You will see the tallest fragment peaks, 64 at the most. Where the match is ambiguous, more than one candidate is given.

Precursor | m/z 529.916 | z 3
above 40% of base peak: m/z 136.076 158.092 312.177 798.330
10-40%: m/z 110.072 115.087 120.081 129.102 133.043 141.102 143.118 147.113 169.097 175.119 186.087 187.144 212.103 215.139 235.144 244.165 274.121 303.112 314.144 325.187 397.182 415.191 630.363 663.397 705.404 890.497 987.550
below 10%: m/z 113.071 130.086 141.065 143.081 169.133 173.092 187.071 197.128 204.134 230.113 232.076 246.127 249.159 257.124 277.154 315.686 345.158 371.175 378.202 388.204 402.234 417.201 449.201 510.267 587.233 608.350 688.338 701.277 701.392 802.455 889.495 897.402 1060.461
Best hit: [Carbamidomethyl]-GAQTLYVPNC[Carbamidomethyl]DHR
Certainty: more likely than not
Observed mass: 1586.726 Da
Peak labels:
Imm-H: 110.072
Imm-C(cam): 133.043
Imm-Y: 136.076
a2: 158.092
int VP-CO: 169.133
y1: 175.119
b2: 186.087
int TL-CO: 187.144
int VP: 197.128
int PN: 212.103
int TL: 215.139
int QT: 230.113
int LY-CO: 249.159
int LY: 277.154
y2: 312.177
b3: 314.144
int TLY: 378.202
b4-H2O: 397.182
b4: 415.191
y7++: 449.201
b5-H2O: 510.267
y4: 587.233
y5: 701.277
y6: 798.330
y7: 897.402
y8: 1060.461

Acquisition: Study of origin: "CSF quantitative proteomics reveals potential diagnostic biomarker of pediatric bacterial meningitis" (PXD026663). The analysed material came from Homo sapiens. Experimental condition: material: cerebrospinal fluid. The enzyme used for digestion was trypsin. Spectrometer: Q Exactive. Note that fragments of known charge are reported as if singly charged.